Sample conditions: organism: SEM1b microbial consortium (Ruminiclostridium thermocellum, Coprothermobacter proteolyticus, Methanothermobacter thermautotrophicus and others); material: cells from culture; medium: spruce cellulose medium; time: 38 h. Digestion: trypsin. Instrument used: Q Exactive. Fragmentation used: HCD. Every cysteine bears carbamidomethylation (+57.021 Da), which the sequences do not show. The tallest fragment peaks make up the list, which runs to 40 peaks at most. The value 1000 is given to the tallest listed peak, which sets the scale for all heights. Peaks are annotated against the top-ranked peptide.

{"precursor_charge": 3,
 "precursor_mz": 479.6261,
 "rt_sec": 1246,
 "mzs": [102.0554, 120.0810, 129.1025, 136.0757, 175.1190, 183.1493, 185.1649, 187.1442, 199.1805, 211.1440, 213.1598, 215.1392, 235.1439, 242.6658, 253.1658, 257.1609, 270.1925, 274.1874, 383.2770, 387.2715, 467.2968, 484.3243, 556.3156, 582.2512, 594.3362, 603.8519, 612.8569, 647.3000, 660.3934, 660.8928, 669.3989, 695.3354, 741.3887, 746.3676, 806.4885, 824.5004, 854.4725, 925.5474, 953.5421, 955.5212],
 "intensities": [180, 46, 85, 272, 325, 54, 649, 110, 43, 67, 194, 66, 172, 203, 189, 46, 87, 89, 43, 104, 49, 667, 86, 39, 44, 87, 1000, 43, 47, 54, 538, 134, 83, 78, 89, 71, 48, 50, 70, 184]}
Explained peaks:
m/z 612.8569: y11++
m/z 484.3243: y4
m/z 185.1649: a2
m/z 669.3989: y12++
m/z 175.1190: y1
m/z 242.6658: y4++
m/z 213.1598: b2
m/z 955.5212: y9
m/z 102.0554: imm(E)
m/z 387.2715: y3
m/z 806.4885: b8-H2O
m/z 274.1874: y2
m/z 603.8519: y11-H2O++
m/z 270.1925: int(IR)
m/z 556.3156: y10++
m/z 824.5004: b8
m/z 953.5421: b9
m/z 211.1440: int(PL)
m/z 660.8928: y12-H2O++ M+1
m/z 183.1493: int(PL-CO)
m/z 925.5474: a9
m/z 467.2968: y4-NH3
m/z 660.3934: y12-H2O++
m/z 257.1609: y2-NH3
m/z 383.2770: int(LIR)
Ranking:
- VLIRPSGTEPLVR, 0.99
Molecular formula: C64H113N19O18
Error: +3.7 ppm
Bond coverage: 9 of 12
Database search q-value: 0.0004